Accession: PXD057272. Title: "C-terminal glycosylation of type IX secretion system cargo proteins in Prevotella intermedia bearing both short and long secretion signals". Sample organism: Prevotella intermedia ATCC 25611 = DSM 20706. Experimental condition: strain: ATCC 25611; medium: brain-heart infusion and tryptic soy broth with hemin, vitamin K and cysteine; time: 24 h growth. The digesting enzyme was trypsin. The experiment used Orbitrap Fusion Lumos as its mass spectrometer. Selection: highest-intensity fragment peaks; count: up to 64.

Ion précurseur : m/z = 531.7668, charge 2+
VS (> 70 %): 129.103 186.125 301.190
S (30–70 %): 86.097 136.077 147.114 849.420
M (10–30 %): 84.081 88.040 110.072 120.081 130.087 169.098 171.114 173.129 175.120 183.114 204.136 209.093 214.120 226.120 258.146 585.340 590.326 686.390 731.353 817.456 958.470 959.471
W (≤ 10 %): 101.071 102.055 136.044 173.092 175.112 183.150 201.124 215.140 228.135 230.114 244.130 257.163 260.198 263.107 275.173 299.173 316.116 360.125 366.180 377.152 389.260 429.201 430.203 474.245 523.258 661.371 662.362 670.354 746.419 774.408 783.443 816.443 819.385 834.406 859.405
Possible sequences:
1. NVM[Dioxidation]TGGGLPGK 0.90
Explained intensity: 51% | Backbone bonds with an ion: 6 of 10 | Species: Prevotella intermedia | Neutral mass: 1061.519 Da | Order not shown by the fragments: N1-V2, G5-L8
Fragment ions:
m/z 129.103: y1-H2O
m/z 301.190: y3
m/z 186.125: a2
m/z 86.097: immonium L/I
m/z 849.420: y9
m/z 147.114: y1
m/z 84.081: immonium K-NH3
m/z 130.087: y1-NH3
m/z 686.390: y8
m/z 214.120: b2
m/z 204.136: y2
m/z 585.340: y7
m/z 377.152: b3
m/z 523.258: prec-NH3^2+
m/z 228.135: int(GGL)
m/z 859.405: b9
m/z 360.125: b3-NH3